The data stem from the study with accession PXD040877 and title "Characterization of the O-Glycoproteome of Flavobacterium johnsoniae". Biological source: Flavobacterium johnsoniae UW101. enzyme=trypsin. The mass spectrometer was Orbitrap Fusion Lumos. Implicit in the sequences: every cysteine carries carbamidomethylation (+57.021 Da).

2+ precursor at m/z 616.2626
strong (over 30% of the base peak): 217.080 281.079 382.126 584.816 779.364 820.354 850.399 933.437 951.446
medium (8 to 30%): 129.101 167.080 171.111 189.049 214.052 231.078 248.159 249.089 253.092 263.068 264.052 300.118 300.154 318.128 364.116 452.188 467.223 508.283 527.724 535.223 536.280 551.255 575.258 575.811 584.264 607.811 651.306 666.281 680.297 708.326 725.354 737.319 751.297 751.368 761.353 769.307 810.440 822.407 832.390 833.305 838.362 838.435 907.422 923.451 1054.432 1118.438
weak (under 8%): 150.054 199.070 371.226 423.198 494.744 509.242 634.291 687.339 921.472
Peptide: IGEVHDGAATM(ox)D - firm, 99%
Formula: C49H78N14O21S | Mass error: -6.5 ppm | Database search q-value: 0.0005 | From protein: Elongation factor G (fusA, A5FMY3) | Taxon: Flavobacterium johnsoniae | Measured neutral mass: 1230.511 Da | Order not shown by the fragments: M11-D12
What each peak is: b2 at 171.111, y2-CH4SO at 217.080, internal TM(ox)-H2O at 231.078, internal TM(ox) at 249.089, internal HD at 253.092, y2-H2O at 263.068, y2 at 281.079, b3 at 300.154, y3-CH4SO at 318.128, y3-H2O at 364.116, y3 at 382.126, internal GEVH at 423.198, b10-H2O 2+ at 467.223, a5 at 508.283, b5 at 536.280, p-CH4SO 2+ at 584.264, b6 at 651.306, b7 at 708.326, a8 at 751.368, b8-H2O at 761.353, y8-CH4SO at 769.307, b8 at 779.364, a9 at 822.407, b9-H2O at 832.390, y8 at 833.305, b9 at 850.399, a10 at 923.451, b10-H2O at 933.437, b10 at 951.446, y11-CH4SO at 1054.432, y11 at 1118.438